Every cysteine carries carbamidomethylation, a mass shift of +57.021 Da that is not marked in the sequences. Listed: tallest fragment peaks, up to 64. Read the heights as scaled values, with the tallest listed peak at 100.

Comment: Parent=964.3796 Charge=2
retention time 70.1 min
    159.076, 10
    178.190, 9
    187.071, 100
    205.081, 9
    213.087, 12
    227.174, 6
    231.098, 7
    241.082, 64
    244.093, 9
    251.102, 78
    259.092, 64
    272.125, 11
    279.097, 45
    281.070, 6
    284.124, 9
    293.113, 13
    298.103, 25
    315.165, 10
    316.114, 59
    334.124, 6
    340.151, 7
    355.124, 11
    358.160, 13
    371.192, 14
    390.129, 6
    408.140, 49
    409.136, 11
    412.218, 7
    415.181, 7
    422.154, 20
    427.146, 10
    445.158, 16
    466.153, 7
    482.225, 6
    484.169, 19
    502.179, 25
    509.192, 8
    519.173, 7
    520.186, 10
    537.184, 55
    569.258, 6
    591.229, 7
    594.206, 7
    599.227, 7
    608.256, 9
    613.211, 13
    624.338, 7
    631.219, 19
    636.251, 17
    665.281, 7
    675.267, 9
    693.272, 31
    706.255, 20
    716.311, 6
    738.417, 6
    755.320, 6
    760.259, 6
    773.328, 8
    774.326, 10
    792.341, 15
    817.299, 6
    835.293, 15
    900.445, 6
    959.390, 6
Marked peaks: y2 (205.081), y3 (334.124), y5 (520.186), y7 (706.255), y8 (835.293), b2 (279.097), b3 (408.140), b4 (537.184), b5 (636.251), b6 (693.272), b7 (792.341), y2-18 (187.071), y3-18 (316.114), y4-18 (445.158), y5-18 (502.179), y6-18 (631.219), b3-18 (390.129), b4-18 (519.173), b6-18 (675.267), b7-18 (774.326), a2 (251.102), a5 (608.256), a6 (665.281), int(EE-28) (231.098), int(EE-18) (241.082), int(GEG) (244.093), int(EE) (259.092), int(GVD) (272.125), int(YE) (293.113), int(EEV-18) (340.151), int(EEV) (358.160), int(VGVD) (371.192), int(EEVG) (415.181), int(YEE) (422.154)
Sequence: DYEEVGVDSVEGEGEEEG (prob. 0.99)
Calculated mass: 1926.7491 Da
Precursor error: -2.3 ppm
Matched intensity: 76%
Bonds covered: 11 of 17
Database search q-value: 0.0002

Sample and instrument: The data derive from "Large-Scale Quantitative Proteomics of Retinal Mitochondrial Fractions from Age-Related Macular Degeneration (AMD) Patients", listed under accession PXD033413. Sampled organism(s): Homo sapiens. Recorded for this sample: material: retinal pigment epithelium, organelle-enriched fraction; clinical group: early AMD (Minnesota Grading System stage 2). Digested with trypsin. Acquisition instrument: Orbitrap Fusion Lumos.